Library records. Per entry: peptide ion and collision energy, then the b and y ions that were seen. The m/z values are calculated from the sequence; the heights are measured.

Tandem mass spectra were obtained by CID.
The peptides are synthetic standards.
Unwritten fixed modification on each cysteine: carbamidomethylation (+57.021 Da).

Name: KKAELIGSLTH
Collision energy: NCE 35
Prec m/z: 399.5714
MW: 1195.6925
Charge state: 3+
| Peak m/z | Relative | label |
| :--- | :--- | :--- |
| 129.066 | 1 | y2^2+ |
| 129.102 | 1 | b2^2+ |
| 156.077 | 5 | y1 |
| 185.608 | 1 | y3^2+ |
| 229.124 | 2 | y4^2+ |
| 229.142 | 2 | b4^2+ |
| 257.124 | 8 | y2 |
| 257.197 | 8 | b2 |
| 257.635 | 8 | y5^2+ |
| 285.684 | 7 | b5^2+ |
| 314.177 | 10 | y6^2+ |
| 328.234 | 74 | b3 |
| 342.226 | 66 | b6^2+ |
| 370.208 | 10 | y3 |
| 414.253 | 1 | b8^2+ |
| 435.240 | 1 | y8^2+ |
| 457.241 | 15 | y4 |
| 457.277 | 15 | b4 |
| 470.759 | 2 | y9^2+ |
| 470.795 | 2 | b9^2+ |
| 514.262 | 100 | y5 |
| 521.319 | 4 | b10^2+ |
| 534.806 | 2 | y10^2+ |
| 570.361 | 16 | b5 |
| 627.346 | 8 | y6 |
| 683.445 | 4 | b6 |
| 740.430 | 1 | y7 |
| 740.466 | 1 | b7 |
| 827.499 | 1 | b8 |
| 940.510 | 1 | y9 |
| 940.583 | 1 | b9 |

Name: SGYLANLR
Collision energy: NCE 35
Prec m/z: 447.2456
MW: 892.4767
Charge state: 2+
| Peak m/z | Relative | label |
| :--- | :--- | :--- |
| 145.061 | 1 | b2 |
| 175.119 | 4 | y1 |
| 237.145 | 1 | y4^2+ |
| 288.203 | 6 | y2 |
| 293.687 | 1 | y5^2+ |
| 308.124 | 51 | b3 |
| 375.219 | 35 | y6^2+ |
| 402.246 | 31 | y3 |
| 421.208 | 42 | b4 |
| 473.283 | 100 | y4 |
| 492.245 | 18 | b5 |
| 586.367 | 71 | y5 |
| 606.288 | 2 | b6 |
| 719.372 | 2 | b7 |
| 749.430 | 7 | y6 |
| 806.452 | 1 | y7 |

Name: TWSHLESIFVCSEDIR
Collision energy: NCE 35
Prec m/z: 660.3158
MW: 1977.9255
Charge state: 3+
| Peak m/z | Relative | label |
| :--- | :--- | :--- |
| 202.119 | 1 | y3^2+ |
| 256.616 | 1 | b4^2+ |
| 288.134 | 22 | b2 |
| 288.203 | 22 | y2 |
| 310.156 | 2 | y5^2+ |
| 313.158 | 2 | b5^2+ |
| 375.166 | 1 | b3 |
| 390.171 | 25 | y6^2+ |
| 403.230 | 12 | y3 |
| 421.196 | 2 | b7^2+ |
| 439.705 | 26 | y7^2+ |
| 477.738 | 13 | b8^2+ |
| 512.225 | 3 | b4 |
| 513.240 | 46 | y8^2+ |
| 532.273 | 24 | y4 |
| 551.272 | 37 | b9^2+ |
| 600.806 | 42 | b10^2+ |
| 613.298 | 5 | y10^2+ |
| 619.305 | 57 | y5 |
| 625.309 | 18 | b5 |
| 677.819 | 1 | y11^2+ |
| 680.821 | 18 | b11^2+ |
| 724.337 | 11 | b12^2+ |
| 734.361 | 1 | y12^2+ |
| 754.352 | 9 | b6 |
| 779.335 | 100 | y6 |
| 788.859 | 12 | b13^2+ |
| 841.384 | 5 | b7 |
| 846.372 | 36 | b14^2+ |
| 846.406 | 36 | y14^2+ |
| 878.404 | 39 | y7 |
| 902.914 | 12 | b15^2+ |
| 939.446 | 2 | y15^2+ |
| 954.468 | 31 | b8 |
| 1025.472 | 18 | y8 |
| 1101.536 | 31 | b9 |
| 1138.556 | 1 | y9 |
| 1200.605 | 15 | b10 |
| 1225.588 | 1 | y10 |
| 1360.635 | 1 | b11 |

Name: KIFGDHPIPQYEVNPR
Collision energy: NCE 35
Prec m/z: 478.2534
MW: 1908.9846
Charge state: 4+
| Peak m/z | Relative | label |
| :--- | :--- | :--- |
| 175.119 | 2 | y1 |
| 193.611 | 2 | y3^2+ |
| 195.131 | 1 | b3^2+ |
| 242.186 | 1 | b2 |
| 243.145 | 10 | y4^2+ |
| 272.172 | 19 | y2 |
| 303.504 | 1 | b8^3+ |
| 307.666 | 7 | y5^2+ |
| 378.542 | 28 | b10^3+ |
| 386.215 | 56 | y3 |
| 389.198 | 18 | y6^2+ |
| 389.255 | 18 | b3 |
| 398.211 | 2 | b7^2+ |
| 432.896 | 37 | b11^3+ |
| 450.570 | 3 | y11^3+ |
| 454.753 | 16 | b8^2+ |
| 485.283 | 91 | y4 |
| 488.913 | 3 | y12^3+ |
| 501.754 | 1 | y8^2+ |
| 503.279 | 10 | b9^2+ |
| 507.920 | 1 | y13^3+ |
| 556.943 | 2 | y14^3+ |
| 561.303 | 4 | b5 |
| 567.309 | 96 | b10^2+ |
| 579.298 | 2 | b15^3+ |
| 594.637 | 6 | y15^3+ |
| 614.326 | 27 | y5 |
| 648.840 | 100 | b11^2+ |
| 675.352 | 1 | y11^2+ |
| 698.362 | 1 | b6 |
| 713.362 | 85 | b12^2+ |
| 761.376 | 1 | y13^2+ |
| 762.896 | 5 | b13^2+ |
| 777.389 | 12 | y6 |
| 795.415 | 1 | b7 |
| 819.917 | 1 | b14^2+ |
| 868.444 | 1 | b15^2+ |
| 891.452 | 1 | y15^2+ |
| 908.499 | 1 | b8 |
| 1002.500 | 1 | y8 |
| 1005.552 | 1 | b9 |

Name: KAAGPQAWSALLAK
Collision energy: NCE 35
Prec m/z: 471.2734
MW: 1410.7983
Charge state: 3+
| Peak m/z | Relative | label |
| :--- | :--- | :--- |
| 147.113 | 3 | y1 |
| 200.139 | 3 | b2 |
| 213.129 | 1 | b5^2+ |
| 218.150 | 9 | y2 |
| 222.663 | 1 | y4^2+ |
| 258.181 | 3 | y5^2+ |
| 271.176 | 4 | b3 |
| 277.158 | 29 | b6^2+ |
| 301.697 | 7 | y6^2+ |
| 312.677 | 44 | b7^2+ |
| 328.198 | 9 | b4 |
| 331.234 | 10 | y3 |
| 394.737 | 60 | y7^2+ |
| 405.716 | 100 | b8^2+ |
| 425.251 | 9 | b5 |
| 430.255 | 23 | y8^2+ |
| 444.318 | 15 | y4 |
| 449.233 | 27 | b9^2+ |
| 484.751 | 5 | b10^2+ |
| 494.285 | 2 | y9^2+ |
| 515.355 | 36 | y5 |
| 541.293 | 19 | b11^2+ |
| 542.811 | 2 | y10^2+ |
| 553.309 | 21 | b6 |
| 597.835 | 23 | b12^2+ |
| 602.387 | 86 | y6 |
| 606.840 | 6 | y12^2+ |
| 624.346 | 33 | b7 |
| 633.354 | 51 | b13^2+ |
| 788.466 | 38 | y7 |
| 810.426 | 6 | b8 |
| 859.504 | 18 | y8 |
| 968.495 | 1 | b10 |
| 987.562 | 1 | y9 |

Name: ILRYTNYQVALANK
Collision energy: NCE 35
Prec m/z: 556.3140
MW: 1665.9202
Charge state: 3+
| Peak m/z | Relative | label |
| :--- | :--- | :--- |
| 192.142 | 1 | b3^2+ |
| 223.142 | 1 | y4^2+ |
| 227.175 | 1 | b2 |
| 258.661 | 1 | y5^2+ |
| 261.156 | 4 | y2 |
| 308.195 | 6 | y6^2+ |
| 324.197 | 1 | b5^2+ |
| 332.193 | 15 | y3 |
| 372.224 | 10 | y7^2+ |
| 381.219 | 5 | b6^2+ |
| 383.277 | 3 | b3 |
| 445.277 | 37 | y4 |
| 453.756 | 16 | y8^2+ |
| 462.751 | 28 | b7^2+ |
| 510.777 | 5 | y9^2+ |
| 516.314 | 100 | y5 |
| 526.780 | 60 | b8^2+ |
| 546.340 | 9 | b4 |
| 561.301 | 1 | y10^2+ |
| 576.314 | 36 | b9^2+ |
| 611.833 | 32 | b10^2+ |
| 615.382 | 83 | y6 |
| 642.833 | 2 | y11^2+ |
| 647.388 | 5 | b5 |
| 668.375 | 16 | b11^2+ |
| 703.893 | 6 | b12^2+ |
| 720.883 | 12 | y12^2+ |
| 743.441 | 28 | y7 |
| 760.915 | 4 | b13^2+ |
| 761.430 | 30 | b6 |
| 777.425 | 3 | y13^2+ |
| 906.504 | 5 | y8 |
| 924.494 | 10 | b7 |
| 1020.547 | 1 | y9 |
| 1052.552 | 9 | b8 |
| 1121.595 | 1 | y10 |
| 1151.621 | 1 | b9 |
| 1222.658 | 1 | b10 |
| 1406.779 | 1 | b12 |

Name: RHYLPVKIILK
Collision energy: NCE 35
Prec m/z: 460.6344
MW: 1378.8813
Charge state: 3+
| Peak m/z | Relative | label |
| :--- | :--- | :--- |
| 147.113 | 5 | y1 |
| 187.144 | 1 | y3^2+ |
| 229.119 | 10 | b3^2+ |
| 260.197 | 4 | y2 |
| 285.661 | 18 | b4^2+ |
| 294.167 | 11 | b2 |
| 307.734 | 3 | y5^2+ |
| 334.187 | 6 | b5^2+ |
| 357.268 | 1 | y6^2+ |
| 373.281 | 3 | y3 |
| 383.722 | 2 | b6^2+ |
| 405.794 | 100 | y7^2+ |
| 447.769 | 3 | b7^2+ |
| 457.231 | 1 | b3 |
| 486.365 | 10 | y4 |
| 504.311 | 8 | b8^2+ |
| 560.853 | 13 | b9^2+ |
| 570.315 | 81 | b4 |
| 612.397 | 5 | y10^2+ |
| 614.460 | 17 | y5 |
| 617.395 | 18 | b10^2+ |
| 667.367 | 1 | b5 |
| 713.528 | 6 | y6 |
| 766.436 | 10 | b6 |
| 810.581 | 36 | y7 |
| 894.531 | 1 | b7 |
| 923.665 | 1 | y8 |
| 1007.615 | 1 | b8 |
| 1086.729 | 1 | y9 |
| 1120.699 | 1 | b9 |

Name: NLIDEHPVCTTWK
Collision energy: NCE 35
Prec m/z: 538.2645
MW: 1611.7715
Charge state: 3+
| Peak m/z | Relative | label |
| :--- | :--- | :--- |
| 217.624 | 1 | y3^2+ |
| 228.134 | 23 | b2 |
| 333.192 | 1 | y2 |
| 341.218 | 15 | b3 |
| 361.677 | 1 | b6^2+ |
| 397.697 | 1 | y6^2+ |
| 410.203 | 1 | b7^2+ |
| 434.240 | 1 | y3 |
| 446.223 | 4 | y7^2+ |
| 456.245 | 8 | b4 |
| 459.738 | 1 | b8^2+ |
| 514.753 | 3 | y8^2+ |
| 579.274 | 18 | y9^2+ |
| 585.288 | 1 | b5 |
| 590.277 | 1 | b10^2+ |
| 636.788 | 100 | y10^2+ |
| 695.318 | 3 | y5 |
| 722.347 | 1 | b6 |
| 749.872 | 6 | y12^2+ |
| 794.387 | 1 | y6 |
| 891.439 | 3 | y7 |
| 918.468 | 1 | b8 |
| 1028.498 | 1 | y8 |

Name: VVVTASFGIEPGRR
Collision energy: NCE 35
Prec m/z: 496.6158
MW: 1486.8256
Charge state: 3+
| Peak m/z | Relative | label |
| :--- | :--- | :--- |
| 166.114 | 1 | y2^2+ |
| 175.119 | 1 | y1 |
| 194.624 | 1 | y3^2+ |
| 199.144 | 8 | b2 |
| 243.151 | 1 | y4^2+ |
| 298.213 | 1 | b3 |
| 307.672 | 1 | y5^2+ |
| 331.220 | 1 | y2 |
| 364.214 | 1 | y6^2+ |
| 388.242 | 1 | y3 |
| 392.725 | 1 | y7^2+ |
| 399.260 | 1 | b4 |
| 466.259 | 1 | y8^2+ |
| 470.297 | 1 | b5 |
| 485.294 | 2 | y4 |
| 509.775 | 4 | y9^2+ |
| 545.294 | 4 | y10^2+ |
| 557.329 | 1 | b6 |
| 595.817 | 9 | y11^2+ |
| 614.337 | 1 | y5 |
| 645.352 | 100 | y12^2+ |
| 657.364 | 1 | b13^2+ |
| 694.886 | 5 | y13^2+ |
| 704.398 | 1 | b7 |
| 727.421 | 1 | y6 |
| 761.419 | 1 | b8 |
| 784.442 | 1 | y7 |
| 874.503 | 1 | b9 |
| 1003.546 | 1 | b10 |
| 1018.543 | 1 | y9 |
| 1100.599 | 1 | b11 |

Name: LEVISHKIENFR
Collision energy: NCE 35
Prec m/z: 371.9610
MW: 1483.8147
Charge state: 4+
| Peak m/z | Relative | label |
| :--- | :--- | :--- |
| 161.597 | 1 | y2^2+ |
| 175.119 | 1 | y1 |
| 218.619 | 1 | y3^2+ |
| 243.134 | 15 | b2 |
| 283.140 | 1 | y4^2+ |
| 307.524 | 1 | b8^3+ |
| 315.175 | 2 | y7^3+ |
| 322.187 | 2 | y2 |
| 339.682 | 1 | y5^2+ |
| 340.192 | 1 | b6^2+ |
| 342.202 | 1 | b3 |
| 344.186 | 3 | y8^3+ |
| 350.538 | 1 | b9^3+ |
| 381.880 | 7 | y9^3+ |
| 388.552 | 1 | b10^3+ |
| 403.730 | 5 | y6^2+ |
| 404.240 | 5 | b7^2+ |
| 414.903 | 100 | y10^3+ |
| 436.230 | 2 | y3 |
| 437.575 | 1 | b11^3+ |
| 455.286 | 1 | b4 |
| 457.917 | 35 | y11^3+ |
| 460.782 | 1 | b8^2+ |
| 472.259 | 7 | y7^2+ |
| 515.775 | 44 | y8^2+ |
| 525.303 | 1 | b9^2+ |
| 542.318 | 1 | b5 |
| 565.273 | 2 | y4 |
| 572.317 | 14 | y9^2+ |
| 582.325 | 1 | b10^2+ |
| 621.851 | 1 | y10^2+ |
| 655.859 | 1 | b11^2+ |
| 678.357 | 1 | y5 |
| 679.377 | 1 | b6 |
| 806.452 | 1 | y6 |
| 807.472 | 1 | b7 |
| 943.511 | 1 | y7 |

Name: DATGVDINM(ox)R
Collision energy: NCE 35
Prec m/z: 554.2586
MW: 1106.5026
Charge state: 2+
| Peak m/z | Relative | label |
| :--- | :--- | :--- |
| 175.119 | 1 | y1 |
| 187.071 | 2 | b2 |
| 288.119 | 9 | b3 |
| 322.154 | 3 | y2 |
| 332.658 | 1 | y5^2+ |
| 345.140 | 7 | b4 |
| 382.192 | 1 | y6^2+ |
| 410.703 | 2 | y7^2+ |
| 436.197 | 28 | y3 |
| 444.209 | 44 | b5 |
| 461.227 | 57 | y8^2+ |
| 496.745 | 2 | y9^2+ |
| 549.281 | 6 | y4 |
| 559.236 | 1 | b6 |
| 664.308 | 100 | y5 |
| 672.320 | 19 | b7 |
| 763.377 | 13 | y6 |
| 786.363 | 2 | b8 |
| 820.398 | 36 | y7 |
| 921.446 | 5 | y8 |
| 933.398 | 2 | b9 |
| 992.483 | 1 | y9 |

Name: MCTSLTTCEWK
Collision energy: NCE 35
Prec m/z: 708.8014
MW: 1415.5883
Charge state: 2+
| Peak m/z | Relative | label |
| :--- | :--- | :--- |
| 292.078 | 23 | b2 |
| 333.192 | 8 | y2 |
| 362.160 | 1 | y5^2+ |
| 393.126 | 8 | b3 |
| 462.235 | 10 | y3 |
| 469.226 | 1 | y7^2+ |
| 480.158 | 4 | b4 |
| 593.242 | 15 | b5 |
| 622.265 | 12 | y4 |
| 643.281 | 17 | y10^2+ |
| 694.290 | 6 | b6 |
| 723.313 | 26 | y5 |
| 795.338 | 1 | b7 |
| 824.361 | 67 | y6 |
| 937.445 | 21 | y7 |
| 955.368 | 1 | b8 |
| 1024.477 | 40 | y8 |
| 1084.411 | 5 | b9 |
| 1125.525 | 100 | y9 |
| 1270.490 | 8 | b10 |
| 1285.555 | 3 | y10 |

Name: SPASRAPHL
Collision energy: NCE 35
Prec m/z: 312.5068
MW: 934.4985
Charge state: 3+
| Peak m/z | Relative | label |
| :--- | :--- | :--- |
| 132.102 | 4 | y1 |
| 185.092 | 11 | b2 |
| 219.129 | 1 | y4^2+ |
| 250.135 | 1 | b5^2+ |
| 256.129 | 1 | b3 |
| 269.161 | 6 | y2 |
| 285.653 | 1 | b6^2+ |
| 297.180 | 7 | y5^2+ |
| 334.180 | 1 | b7^2+ |
| 340.696 | 8 | y6^2+ |
| 343.161 | 1 | b4 |
| 366.214 | 1 | y3 |
| 376.214 | 100 | y7^2+ |
| 402.709 | 19 | b8^2+ |
| 424.741 | 69 | y8^2+ |
| 437.251 | 1 | y4 |
| 499.262 | 1 | b5 |
| 570.299 | 1 | b6 |
| 667.352 | 1 | b7 |
| 680.384 | 1 | y6 |
| 751.421 | 1 | y7 |

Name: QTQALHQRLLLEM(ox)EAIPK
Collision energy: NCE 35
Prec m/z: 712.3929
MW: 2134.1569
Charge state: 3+
| Peak m/z | Relative | label |
| :--- | :--- | :--- |
| 230.114 | 1 | b2 |
| 244.166 | 56 | y2 |
| 279.168 | 1 | y5^2+ |
| 340.180 | 3 | b6^2+ |
| 357.250 | 8 | y3 |
| 358.172 | 3 | b3 |
| 404.209 | 1 | b7^2+ |
| 417.207 | 1 | y7^2+ |
| 428.287 | 8 | y4 |
| 429.209 | 4 | b4 |
| 473.749 | 6 | y8^2+ |
| 482.260 | 1 | b8^2+ |
| 530.291 | 23 | y9^2+ |
| 538.802 | 6 | b9^2+ |
| 542.293 | 4 | b5 |
| 557.329 | 4 | y5 |
| 586.833 | 23 | y10^2+ |
| 595.344 | 15 | b10^2+ |
| 651.886 | 11 | b11^2+ |
| 664.884 | 7 | y11^2+ |
| 679.352 | 16 | b6 |
| 704.365 | 35 | y6 |
| 716.407 | 1 | b12^2+ |
| 728.913 | 7 | y12^2+ |
| 789.925 | 4 | b13^2+ |
| 797.443 | 45 | y13^2+ |
| 807.411 | 2 | b7 |
| 833.407 | 13 | y7 |
| 853.985 | 8 | y14^2+ |
| 854.446 | 20 | b14^2+ |
| 889.503 | 28 | y15^2+ |
| 889.965 | 28 | b15^2+ |
| 946.491 | 100 | y8 |
| 946.507 | 100 | b16^2+ |
| 963.512 | 1 | b8 |
| 995.033 | 5 | b17^2+ |
| 1059.575 | 6 | y9 |
| 1076.596 | 1 | b9 |
| 1172.660 | 5 | y10 |
| 1189.680 | 1 | b10 |
| 1431.807 | 1 | b12 |